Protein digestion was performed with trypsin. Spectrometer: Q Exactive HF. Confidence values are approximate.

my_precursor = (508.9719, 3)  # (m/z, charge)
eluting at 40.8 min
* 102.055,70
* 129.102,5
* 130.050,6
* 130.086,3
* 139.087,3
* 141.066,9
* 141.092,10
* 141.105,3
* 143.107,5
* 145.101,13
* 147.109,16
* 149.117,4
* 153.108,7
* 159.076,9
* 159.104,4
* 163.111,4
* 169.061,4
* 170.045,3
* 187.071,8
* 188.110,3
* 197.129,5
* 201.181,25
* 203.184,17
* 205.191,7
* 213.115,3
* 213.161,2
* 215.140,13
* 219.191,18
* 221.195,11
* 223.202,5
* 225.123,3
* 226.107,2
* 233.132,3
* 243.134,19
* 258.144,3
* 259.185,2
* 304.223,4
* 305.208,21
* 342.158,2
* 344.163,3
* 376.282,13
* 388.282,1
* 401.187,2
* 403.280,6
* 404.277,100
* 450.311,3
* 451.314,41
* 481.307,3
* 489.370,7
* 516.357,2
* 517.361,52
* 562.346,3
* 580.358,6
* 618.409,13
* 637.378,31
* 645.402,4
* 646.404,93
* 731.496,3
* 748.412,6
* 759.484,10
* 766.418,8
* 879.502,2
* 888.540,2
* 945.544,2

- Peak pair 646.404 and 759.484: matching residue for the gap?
  Between the peaks lies a gap of 113.080, matching leucine or isoleucine (L/I), for which the residue mass is 113.084.

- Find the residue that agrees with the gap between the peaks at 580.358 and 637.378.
  Delta = 57.020; match: glycine (G) (residue mass 57.021).

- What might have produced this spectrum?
  1. (+304.21)-VLELEGEK(+304.21) - 99%

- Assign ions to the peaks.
  b1 404.277; b3 646.404; immonium E 102.055; b2 517.361; y1 451.314; y3 637.378; intact tag 305.208; a1 376.282; a3 618.409; b4 759.484; EG-CO internal 159.076; EG internal 187.071; y4 766.418; a2 489.370; y4-H2O 748.412; y2 580.358; EG-H2O internal 169.061; y2-H2O 562.346; a4 731.496; b6 945.544; y5 879.502

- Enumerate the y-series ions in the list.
  y1, y2, y3, y4 and y5.

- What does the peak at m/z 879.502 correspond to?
  m/z 879.502 is due to y5, that is, the last 5 residues (LEGEK), charge 1+.